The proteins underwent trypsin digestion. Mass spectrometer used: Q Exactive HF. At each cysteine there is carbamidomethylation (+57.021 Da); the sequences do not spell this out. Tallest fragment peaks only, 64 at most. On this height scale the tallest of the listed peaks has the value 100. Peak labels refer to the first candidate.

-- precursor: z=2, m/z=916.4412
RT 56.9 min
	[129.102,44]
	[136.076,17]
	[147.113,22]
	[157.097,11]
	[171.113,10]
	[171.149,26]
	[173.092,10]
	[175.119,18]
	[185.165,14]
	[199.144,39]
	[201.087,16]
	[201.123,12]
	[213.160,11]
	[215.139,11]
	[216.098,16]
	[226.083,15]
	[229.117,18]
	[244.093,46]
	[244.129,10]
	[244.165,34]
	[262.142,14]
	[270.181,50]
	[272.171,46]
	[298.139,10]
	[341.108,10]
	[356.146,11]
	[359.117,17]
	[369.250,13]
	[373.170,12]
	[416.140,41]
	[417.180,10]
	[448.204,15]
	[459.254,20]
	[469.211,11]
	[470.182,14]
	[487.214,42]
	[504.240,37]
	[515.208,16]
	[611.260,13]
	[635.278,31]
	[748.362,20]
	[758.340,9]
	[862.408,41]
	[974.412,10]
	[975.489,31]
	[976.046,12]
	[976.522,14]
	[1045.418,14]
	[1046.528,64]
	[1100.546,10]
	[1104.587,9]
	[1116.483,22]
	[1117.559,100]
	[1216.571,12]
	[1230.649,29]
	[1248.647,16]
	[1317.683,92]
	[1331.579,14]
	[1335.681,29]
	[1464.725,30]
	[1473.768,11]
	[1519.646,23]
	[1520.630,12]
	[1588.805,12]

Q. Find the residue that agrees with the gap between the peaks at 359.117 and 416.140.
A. A gap of 57.023 fits glycine (G), residue mass 57.021.

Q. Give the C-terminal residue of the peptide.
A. Lysine [K].

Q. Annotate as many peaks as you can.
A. [(147.113, "y1"), (262.142, "y2"), (504.240, "y4"), (635.278, "y5"), (748.362, "y6"), (862.408, "y7"), (975.489, "y8"), (1046.528, "y9"), (1117.559, "y10"), (1230.649, "y11"), (1317.683, "y12"), (1473.768, "y14"), (1588.805, "y15"), (244.093, "b2"), (359.117, "b3"), (416.140, "b4"), (515.208, "b5"), (129.102, "y1-H2O"), (244.129, "y2-H2O"), (373.170, "y3-NH3"), (487.214, "y4-NH3"), (1100.546, "y10-NH3"), (226.083, "b2-H2O"), (341.108, "b3-H2O"), (216.098, "a2"), (157.097, "internal-GV"), (201.123, "internal-SI"), (369.250, "internal-IAAL")]

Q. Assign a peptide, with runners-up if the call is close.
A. NEDGVSIAALNLMNQDK
Estimated probability: 0.90
Lower-ranked matches: nothing close

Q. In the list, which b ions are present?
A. b2, b3, b4 and b5.

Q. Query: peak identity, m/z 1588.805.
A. mz=1588.805; ion=y15; description=the last 15 residues (DGVSIAALNLMNQDK), charge 1+

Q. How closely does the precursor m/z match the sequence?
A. m/z calculated: 916.4464. Resulting error: -5.6 ppm.